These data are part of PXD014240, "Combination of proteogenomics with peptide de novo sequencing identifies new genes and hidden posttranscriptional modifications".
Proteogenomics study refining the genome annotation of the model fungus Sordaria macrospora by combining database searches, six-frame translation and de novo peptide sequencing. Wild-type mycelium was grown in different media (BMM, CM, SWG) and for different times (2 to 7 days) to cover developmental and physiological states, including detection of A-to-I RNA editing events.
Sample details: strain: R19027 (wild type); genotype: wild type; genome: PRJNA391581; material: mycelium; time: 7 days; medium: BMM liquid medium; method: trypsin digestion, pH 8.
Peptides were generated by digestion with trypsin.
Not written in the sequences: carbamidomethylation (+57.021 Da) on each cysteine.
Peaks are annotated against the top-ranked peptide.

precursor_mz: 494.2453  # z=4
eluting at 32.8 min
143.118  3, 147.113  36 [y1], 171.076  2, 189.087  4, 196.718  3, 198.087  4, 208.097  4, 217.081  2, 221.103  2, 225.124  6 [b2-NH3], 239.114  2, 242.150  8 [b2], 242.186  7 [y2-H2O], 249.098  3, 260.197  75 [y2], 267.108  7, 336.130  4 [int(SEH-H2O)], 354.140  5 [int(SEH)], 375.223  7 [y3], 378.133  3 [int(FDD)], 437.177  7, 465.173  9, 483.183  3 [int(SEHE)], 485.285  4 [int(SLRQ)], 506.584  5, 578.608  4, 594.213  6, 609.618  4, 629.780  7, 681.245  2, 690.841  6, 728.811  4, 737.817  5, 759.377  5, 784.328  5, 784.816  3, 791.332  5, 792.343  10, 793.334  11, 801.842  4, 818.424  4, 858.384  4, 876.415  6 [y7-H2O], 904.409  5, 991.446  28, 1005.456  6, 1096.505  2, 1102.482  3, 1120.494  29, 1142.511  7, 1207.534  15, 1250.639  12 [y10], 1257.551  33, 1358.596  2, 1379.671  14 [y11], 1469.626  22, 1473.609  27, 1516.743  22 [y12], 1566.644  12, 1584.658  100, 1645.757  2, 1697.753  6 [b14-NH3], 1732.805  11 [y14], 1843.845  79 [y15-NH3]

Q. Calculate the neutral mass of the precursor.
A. 1972.952 Da, where the mass equals 4 times (m/z − 1.00728).

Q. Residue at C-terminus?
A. K, that is, lysine.

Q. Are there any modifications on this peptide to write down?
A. No, nothing to report.

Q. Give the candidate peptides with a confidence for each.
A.
1. LQSEHESLRQEFDDLK [0.99]

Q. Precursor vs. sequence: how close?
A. The calculated m/z equals 494.2445; accordingly, the error equals +1.5 ppm.

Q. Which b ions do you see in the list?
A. b2.

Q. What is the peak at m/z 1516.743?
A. The ion at m/z 1516.743 is y12, corresponding to the last 12 residues (HESLRQEFDDLK), charge 1+.